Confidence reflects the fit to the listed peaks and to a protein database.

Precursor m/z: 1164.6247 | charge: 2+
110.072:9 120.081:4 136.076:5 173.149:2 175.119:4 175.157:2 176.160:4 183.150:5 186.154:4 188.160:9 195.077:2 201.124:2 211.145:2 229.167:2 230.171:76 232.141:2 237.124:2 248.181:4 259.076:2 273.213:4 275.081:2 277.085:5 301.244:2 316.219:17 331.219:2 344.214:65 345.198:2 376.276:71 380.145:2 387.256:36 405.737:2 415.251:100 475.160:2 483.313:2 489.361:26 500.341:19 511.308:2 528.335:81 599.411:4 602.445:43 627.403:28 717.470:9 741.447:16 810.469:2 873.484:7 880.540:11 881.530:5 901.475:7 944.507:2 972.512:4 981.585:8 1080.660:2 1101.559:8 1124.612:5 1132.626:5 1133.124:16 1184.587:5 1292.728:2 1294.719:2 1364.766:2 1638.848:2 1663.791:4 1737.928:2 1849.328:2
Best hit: (tmt)-NAIVNC(cam)AEM(ox)VTYDIIK(tmt)
Certainty: 0.99
Alternatives: -
Formula: C96[13C]8H172N22[15N]2O31S2
Monoisotopic mass: 2327.2271 Da
Precursor mass error: +3.3 ppm
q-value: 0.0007
From protein: Putative mitochondrial transporter UCP3 (Ucp3, P56501)
Location: 185-200
Measured neutral mass: 2327.235 Da
Peak labels:
- b2, 415.251
- b3, 528.335
- whole tag, 230.171
- y1, 376.276
- b1, 344.214
- y3, 602.445
- a2, 387.256
- b4, 627.403
- y2, 489.361
- a3, 500.341
- a1, 316.219
- b5, 741.447
- y5, 880.540
- y4, 717.470
- y6, 981.585
- b8, 1101.559
- b6, 901.475
- a6, 873.484
- EM(ox) internal, 277.085
- parent-64^2, 1132.626
- immonium Y, 136.076
- a4, 599.411
- b7, 972.512
- TYD internal, 380.145
- VT internal, 201.124
- EM(ox)-18 internal, 259.076
- b3-17, 511.308
- y7, 1080.660
- NC(cam) internal, 275.081
- y9-64, 1292.728
- NC(cam)AE internal, 475.160

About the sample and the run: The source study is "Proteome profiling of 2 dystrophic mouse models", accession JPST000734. Organism: Mus musculus. Recorded for this sample: strain: C57BL/6 background; material: tibialis anterior muscle; health: mixed: healthy and Duchenne muscular dystrophy models; multiplexed genotypes: wild type, mdx, mdx52 (3 mice each); fraction: IEF fraction 43. Digest: trypsin. These are HCD spectra acquired on Q Exactive.